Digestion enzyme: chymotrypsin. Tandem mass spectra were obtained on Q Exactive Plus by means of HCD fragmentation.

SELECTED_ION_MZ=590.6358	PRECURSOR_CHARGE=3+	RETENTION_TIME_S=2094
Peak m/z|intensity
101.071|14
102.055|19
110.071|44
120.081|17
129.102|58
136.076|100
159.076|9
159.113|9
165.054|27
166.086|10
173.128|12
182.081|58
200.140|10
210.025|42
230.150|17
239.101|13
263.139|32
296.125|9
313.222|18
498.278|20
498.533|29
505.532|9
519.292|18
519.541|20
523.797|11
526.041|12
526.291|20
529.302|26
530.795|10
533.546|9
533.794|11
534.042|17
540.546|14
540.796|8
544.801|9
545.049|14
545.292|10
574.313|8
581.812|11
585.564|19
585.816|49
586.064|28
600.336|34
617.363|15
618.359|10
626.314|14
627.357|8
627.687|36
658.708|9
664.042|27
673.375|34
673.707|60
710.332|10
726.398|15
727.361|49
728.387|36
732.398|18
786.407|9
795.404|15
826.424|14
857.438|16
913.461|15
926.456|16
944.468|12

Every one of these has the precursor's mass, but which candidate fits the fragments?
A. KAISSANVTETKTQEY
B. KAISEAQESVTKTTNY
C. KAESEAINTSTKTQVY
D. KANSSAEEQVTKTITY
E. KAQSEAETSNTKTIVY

B
Tally of matched b and y ions: 3 for A, 13 for B, 4 for C, 3 for D and 2 for E.

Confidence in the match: 99%
Assignments: Imm-Q at 101.071, Imm-E at 102.055, Imm-Y at 136.076, y1 at 182.081, b2 at 200.140, y2 at 296.125, b3 at 313.222, b5 at 529.302, b6 at 600.336, y5 at 626.314, y6-NH3 at 710.332, y6 at 727.361, b7 at 728.387, b15-NH3^2 at 786.407, y7 at 826.424, b8 at 857.438, y8 at 913.461, b9-H2O at 926.456, b9 at 944.468